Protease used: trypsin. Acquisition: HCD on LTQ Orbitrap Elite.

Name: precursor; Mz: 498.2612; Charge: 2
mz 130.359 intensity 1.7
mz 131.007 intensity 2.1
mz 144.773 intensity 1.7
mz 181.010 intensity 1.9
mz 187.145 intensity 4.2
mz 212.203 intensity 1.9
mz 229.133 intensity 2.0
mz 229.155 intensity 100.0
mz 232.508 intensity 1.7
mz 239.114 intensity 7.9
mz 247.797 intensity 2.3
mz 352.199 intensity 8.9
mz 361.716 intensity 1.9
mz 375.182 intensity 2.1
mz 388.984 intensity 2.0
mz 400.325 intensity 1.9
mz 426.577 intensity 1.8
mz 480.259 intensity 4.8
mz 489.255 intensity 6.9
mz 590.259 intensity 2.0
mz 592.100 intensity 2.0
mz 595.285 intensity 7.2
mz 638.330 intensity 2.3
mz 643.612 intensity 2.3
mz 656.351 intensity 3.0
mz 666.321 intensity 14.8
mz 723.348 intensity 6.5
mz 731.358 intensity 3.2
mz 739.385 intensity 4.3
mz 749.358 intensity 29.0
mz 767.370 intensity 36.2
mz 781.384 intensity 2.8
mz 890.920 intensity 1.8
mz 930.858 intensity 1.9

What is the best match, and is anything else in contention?
THLQDATPL, probability 0.99

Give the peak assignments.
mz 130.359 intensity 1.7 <?>
mz 131.007 intensity 2.1 <?>
mz 144.773 intensity 1.7 <?>
mz 181.010 intensity 1.9 <?>
mz 187.145 intensity 4.2 <?>
mz 212.203 intensity 1.9 <?>
mz 229.133 intensity 2.0 <?>
mz 229.155 intensity 100.0 <y2>
mz 232.508 intensity 1.7 <?>
mz 239.114 intensity 7.9 <b2>
mz 247.797 intensity 2.3 <?>
mz 352.199 intensity 8.9 <b3>
mz 361.716 intensity 1.9 <?>
mz 375.182 intensity 2.1 <b7-H2O²⁺>
mz 388.984 intensity 2.0 <?>
mz 400.325 intensity 1.9 <?>
mz 426.577 intensity 1.8 <?>
mz 480.259 intensity 4.8 <b4>
mz 489.255 intensity 6.9 <parent-H2O²⁺>
mz 590.259 intensity 2.0 <?>
mz 592.100 intensity 2.0 <?>
mz 595.285 intensity 7.2 <b5>
mz 638.330 intensity 2.3 <a6>
mz 643.612 intensity 2.3 <?>
mz 656.351 intensity 3.0 <?>
mz 666.321 intensity 14.8 <b6>
mz 723.348 intensity 6.5 <?>
mz 731.358 intensity 3.2 <?>
mz 739.385 intensity 4.3 <?>
mz 749.358 intensity 29.0 <b7-H2O>
mz 767.370 intensity 36.2 <b7>
mz 781.384 intensity 2.8 <?>
mz 890.920 intensity 1.8 <?>
mz 930.858 intensity 1.9 <?>

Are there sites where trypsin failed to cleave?
Missed sites: 0.

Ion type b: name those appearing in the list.
b2, b3, b4, b5, b6 and b7.

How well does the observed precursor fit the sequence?
Error in ppm: -0.5 (calculated m/z 498.2615).